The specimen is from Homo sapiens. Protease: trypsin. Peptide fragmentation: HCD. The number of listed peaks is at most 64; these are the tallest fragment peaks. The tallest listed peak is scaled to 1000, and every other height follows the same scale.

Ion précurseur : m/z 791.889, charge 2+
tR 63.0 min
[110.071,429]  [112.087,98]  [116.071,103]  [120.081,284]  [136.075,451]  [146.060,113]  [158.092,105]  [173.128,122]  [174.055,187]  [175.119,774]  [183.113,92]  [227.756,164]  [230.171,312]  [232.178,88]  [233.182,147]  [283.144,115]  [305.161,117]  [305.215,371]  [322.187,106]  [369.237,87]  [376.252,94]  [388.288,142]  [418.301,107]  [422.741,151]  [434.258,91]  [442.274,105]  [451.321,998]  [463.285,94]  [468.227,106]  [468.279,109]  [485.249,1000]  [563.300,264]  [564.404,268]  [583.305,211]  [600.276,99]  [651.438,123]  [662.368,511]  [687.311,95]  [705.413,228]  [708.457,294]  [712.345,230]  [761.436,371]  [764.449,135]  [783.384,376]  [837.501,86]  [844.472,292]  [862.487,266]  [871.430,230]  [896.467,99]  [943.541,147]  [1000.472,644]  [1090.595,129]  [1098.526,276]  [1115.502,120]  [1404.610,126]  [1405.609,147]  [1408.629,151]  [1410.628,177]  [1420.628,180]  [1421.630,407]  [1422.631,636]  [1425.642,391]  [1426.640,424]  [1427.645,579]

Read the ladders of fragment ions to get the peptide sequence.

The precursor sits at m/z 791.889 with charge 2+, so the neutral mass is 1581.763 Da.

y series, read from the C-terminus, starting from water plus a proton (19.018):
y1 175.119: +156.101 = R
y2 322.187: +147.068 = F
y3 485.249: +163.062 = Y
y4 600.276: +115.027 = D
y5 687.311: +87.035 = S
y7 871.430: +184.119 = possibly A + L/I (order not shown)
y8 1000.472: +129.042 = E
y9 1115.502: +115.030 = D
From the final y ion to the full peptide (MH+): 467.27 = Y with the terminal +304.21

Starting from a proton (1.007), the b series reads from the N-terminus:
b1 468.279: +467.272 = Y with the terminal +304.21
b2 583.305: +115.026 = D
b3 712.345: +129.040 = E
b4 783.384: +71.039 = A
b5 896.467: +113.083 = L/I
b7 1098.526: +202.059 = possibly A + M, or D + S (order not shown)
Difference between MH+ less water and the last b ion: 466.23 = a gap that this step does not resolve

Spectrum assigned to [TMTpro]-YDEAISDYFR (calc. 1581.764 Da). The mass differences alone cannot distinguish L from I.

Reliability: firm
Interpreted peaks: 112.087 -> imm R-NH3 | 120.081 -> imm F | 136.075 -> imm Y | 158.092 -> y1-NH3 | 175.119 -> y1 | 305.161 -> y2-NH3 | 305.215 -> intact tag | 322.187 -> y2 | 468.227 -> y3-NH3 | 468.279 -> b1 | 485.249 -> y3 | 583.305 -> b2 | 600.276 -> y4 | 687.311 -> y5 | 712.345 -> b3 | 783.384 -> b4 | 871.430 -> y7 | 896.467 -> b5 | 1000.472 -> y8 | 1098.526 -> b7 | 1115.502 -> y9